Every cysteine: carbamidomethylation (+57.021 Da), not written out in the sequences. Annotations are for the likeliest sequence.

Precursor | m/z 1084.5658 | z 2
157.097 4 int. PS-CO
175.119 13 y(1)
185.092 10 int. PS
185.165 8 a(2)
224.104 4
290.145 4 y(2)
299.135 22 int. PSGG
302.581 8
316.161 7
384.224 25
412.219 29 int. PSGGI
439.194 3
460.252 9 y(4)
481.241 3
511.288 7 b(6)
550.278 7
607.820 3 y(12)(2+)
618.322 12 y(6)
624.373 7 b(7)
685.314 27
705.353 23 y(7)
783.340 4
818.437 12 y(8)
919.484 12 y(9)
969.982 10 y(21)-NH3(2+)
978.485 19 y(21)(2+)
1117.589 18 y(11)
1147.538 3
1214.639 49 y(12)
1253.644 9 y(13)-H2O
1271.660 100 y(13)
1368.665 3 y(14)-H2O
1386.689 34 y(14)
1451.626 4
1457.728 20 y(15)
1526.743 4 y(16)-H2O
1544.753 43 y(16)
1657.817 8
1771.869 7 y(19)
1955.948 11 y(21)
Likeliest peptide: VLPSGGISADGPPTTLSGTGIDR (confidence 0.99)
Modifications: none; Monoisotopic mass: 2167.1121 Da; Precursor mass error: +2.3 ppm; Cleavages seen: 16 of 22; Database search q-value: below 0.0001; Protein's organism: Cajanus cajan; Neutral mass: 2167.117 Da; Order not fixed by the main ion series: V1-L2, P3-S4, P13-T14, G18-T19, G20-I21

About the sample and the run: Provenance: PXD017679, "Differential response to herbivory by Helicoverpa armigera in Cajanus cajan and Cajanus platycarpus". Taxon: Cajanus cajan. Sample details: material: leaf. Enzymatic digestion was performed using trypsin. Spectra from Q Exactive HF.